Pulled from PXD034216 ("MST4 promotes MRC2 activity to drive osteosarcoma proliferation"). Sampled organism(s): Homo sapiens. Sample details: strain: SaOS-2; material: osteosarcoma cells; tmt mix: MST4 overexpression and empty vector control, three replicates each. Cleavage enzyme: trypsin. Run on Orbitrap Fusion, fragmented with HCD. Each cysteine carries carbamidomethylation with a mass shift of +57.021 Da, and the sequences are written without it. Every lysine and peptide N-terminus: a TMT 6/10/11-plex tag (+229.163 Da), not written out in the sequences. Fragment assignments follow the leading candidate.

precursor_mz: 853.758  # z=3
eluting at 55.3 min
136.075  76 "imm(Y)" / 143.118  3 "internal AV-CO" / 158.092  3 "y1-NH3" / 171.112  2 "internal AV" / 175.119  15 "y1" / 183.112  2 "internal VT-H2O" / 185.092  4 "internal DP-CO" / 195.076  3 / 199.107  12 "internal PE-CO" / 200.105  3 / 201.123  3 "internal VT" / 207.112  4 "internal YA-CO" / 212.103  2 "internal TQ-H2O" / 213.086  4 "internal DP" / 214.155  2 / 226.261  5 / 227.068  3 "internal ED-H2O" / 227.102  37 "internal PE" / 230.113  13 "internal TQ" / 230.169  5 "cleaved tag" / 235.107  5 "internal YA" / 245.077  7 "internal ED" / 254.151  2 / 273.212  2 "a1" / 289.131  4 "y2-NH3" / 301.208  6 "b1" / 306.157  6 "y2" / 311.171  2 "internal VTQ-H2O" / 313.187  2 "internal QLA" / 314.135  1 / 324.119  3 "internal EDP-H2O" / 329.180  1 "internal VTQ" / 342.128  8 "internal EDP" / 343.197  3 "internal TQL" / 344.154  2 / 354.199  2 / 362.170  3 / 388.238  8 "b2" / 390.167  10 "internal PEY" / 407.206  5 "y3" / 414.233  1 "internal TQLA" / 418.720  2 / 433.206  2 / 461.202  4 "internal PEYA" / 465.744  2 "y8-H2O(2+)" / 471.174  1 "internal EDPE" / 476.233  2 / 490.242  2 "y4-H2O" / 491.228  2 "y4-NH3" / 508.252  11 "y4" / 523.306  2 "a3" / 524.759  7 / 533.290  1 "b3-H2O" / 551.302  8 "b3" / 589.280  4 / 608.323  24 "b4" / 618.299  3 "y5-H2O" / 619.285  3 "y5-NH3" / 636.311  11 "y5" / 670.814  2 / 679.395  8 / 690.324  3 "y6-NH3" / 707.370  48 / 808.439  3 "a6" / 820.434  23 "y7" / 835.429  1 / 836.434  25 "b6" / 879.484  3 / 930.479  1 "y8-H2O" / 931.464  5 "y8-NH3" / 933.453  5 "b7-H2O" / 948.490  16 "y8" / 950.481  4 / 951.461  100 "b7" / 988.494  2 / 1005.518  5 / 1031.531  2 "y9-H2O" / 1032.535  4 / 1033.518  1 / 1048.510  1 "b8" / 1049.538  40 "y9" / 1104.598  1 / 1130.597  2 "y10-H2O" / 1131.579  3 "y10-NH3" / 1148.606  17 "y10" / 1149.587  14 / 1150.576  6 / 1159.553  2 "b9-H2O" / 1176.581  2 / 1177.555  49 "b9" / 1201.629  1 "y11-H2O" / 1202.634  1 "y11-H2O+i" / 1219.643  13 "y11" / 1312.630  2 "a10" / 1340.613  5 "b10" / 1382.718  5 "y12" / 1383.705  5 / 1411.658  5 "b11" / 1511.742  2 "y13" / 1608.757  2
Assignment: ASYGVEDPEYAVTQLAQTTMR [99%]
PTMs: only the fixed ones; Formula: C108[13C]4H176N27[15N]O38S; Calculated mass: 2558.2526 Da; Explained intensity: 82%; Bond coverage: 18 of 20; From protein: Stomatin-like protein 2, mitochondrial (STOML2, Q9UJZ1); Residues: 115-135; Taxon: Homo sapiens